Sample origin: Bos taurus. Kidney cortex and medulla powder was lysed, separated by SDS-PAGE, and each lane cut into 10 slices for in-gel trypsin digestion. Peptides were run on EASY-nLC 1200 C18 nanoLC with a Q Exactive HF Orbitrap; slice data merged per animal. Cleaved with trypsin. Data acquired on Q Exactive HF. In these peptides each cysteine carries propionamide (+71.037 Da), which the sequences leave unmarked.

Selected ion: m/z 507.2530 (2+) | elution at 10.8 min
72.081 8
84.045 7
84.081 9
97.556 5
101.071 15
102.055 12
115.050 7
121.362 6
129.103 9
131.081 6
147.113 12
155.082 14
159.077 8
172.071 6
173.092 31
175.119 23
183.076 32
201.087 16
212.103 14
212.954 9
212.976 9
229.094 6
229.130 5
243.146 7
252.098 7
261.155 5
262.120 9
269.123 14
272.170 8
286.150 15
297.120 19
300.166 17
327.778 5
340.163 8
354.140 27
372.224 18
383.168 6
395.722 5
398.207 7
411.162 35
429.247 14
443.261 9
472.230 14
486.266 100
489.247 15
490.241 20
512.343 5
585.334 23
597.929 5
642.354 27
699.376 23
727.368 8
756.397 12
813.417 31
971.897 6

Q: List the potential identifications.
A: EAGGGGVGGPGAK - very strong, 99%

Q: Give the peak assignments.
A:
- y6, 486.266
- b6-H2O, 411.162
- b2-H2O, 183.076
- a2, 173.092
- y11, 813.417
- b5-H2O, 354.140
- y8, 642.354
- y7, 585.334
- y9, 699.376
- b4-H2O, 297.120
- y4, 372.224
- b2, 201.087
- int. GGPG, 269.123
- int. GP, 155.082
- int. GGP, 212.103
- y5, 429.247
- y1, 147.113
- y10, 756.397
- a1, 102.055
- y1-H2O, 129.103
- Imm-K-NH3, 84.081
- Imm-V, 72.081
- int. GG, 115.050
- Imm-E-H2O, 84.045
- int. GGG, 172.071
- int. GGGG, 229.094

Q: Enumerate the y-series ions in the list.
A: y1, y4, y5, y6, y7, y8, y9, y10 and y11.

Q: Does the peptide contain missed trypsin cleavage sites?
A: No site was missed.